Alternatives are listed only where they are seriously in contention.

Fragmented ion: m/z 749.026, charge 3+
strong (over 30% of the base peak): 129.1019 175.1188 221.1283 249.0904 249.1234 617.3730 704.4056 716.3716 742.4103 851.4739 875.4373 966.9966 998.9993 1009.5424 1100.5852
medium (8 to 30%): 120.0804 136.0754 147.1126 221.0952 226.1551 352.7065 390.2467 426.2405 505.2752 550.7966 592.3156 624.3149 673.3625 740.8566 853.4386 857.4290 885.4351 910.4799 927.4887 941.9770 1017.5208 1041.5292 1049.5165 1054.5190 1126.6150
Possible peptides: {"M[Oxidation]TNIDRLM[Oxidation]NDGTFSNLSKR": "firm, 99%"}
Molecular formula: C91H153N29O33S2
Monoisotopic mass: 2244.0627 Da
Matched intensity: 52%
Protein: Small ribosomal subunit protein uS2 (rpsB, A0A2G9IGJ8)
Residues: 114-132
Organism: Prevotella intermedia
Observed mass: 2244.056 Da
Residues the ladder does not order: D5-D10, G11-T12, N15-L16, S17-K18
Fragment matches: Imm-F at 120.0804, y_1 at 175.1188, a_2 at 221.0952, TF-CO internal at 221.1283, b_2 at 249.0904, TF internal at 249.1234, y_6^2 at 352.7065, y_3 at 390.2467, y_7^2 at 426.2405, y_9^2 at 505.2752, y_5 at 617.3730, y_6 at 704.4056, y_7 at 851.4739, y_15-CH4SO^2 at 853.4386, y_15^2 at 885.4351, y_16^2 at 941.9770, y_17-CH4SO^2 at 966.9966, y_17^2 at 998.9993, y_9 at 1009.5424, y_18-CH4SO^2 at 1017.5208, y_18^2 at 1049.5165

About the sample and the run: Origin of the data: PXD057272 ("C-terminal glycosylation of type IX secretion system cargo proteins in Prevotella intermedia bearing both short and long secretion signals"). Material from Prevotella intermedia ATCC 25611 = DSM 20706 was analysed. Experimental condition: strain: ATCC 25611; medium: brain-heart infusion and tryptic soy broth with hemin, vitamin K and cysteine; time: 24 h growth. Proteolytic enzyme: trypsin. Instrument = Orbitrap Fusion Lumos.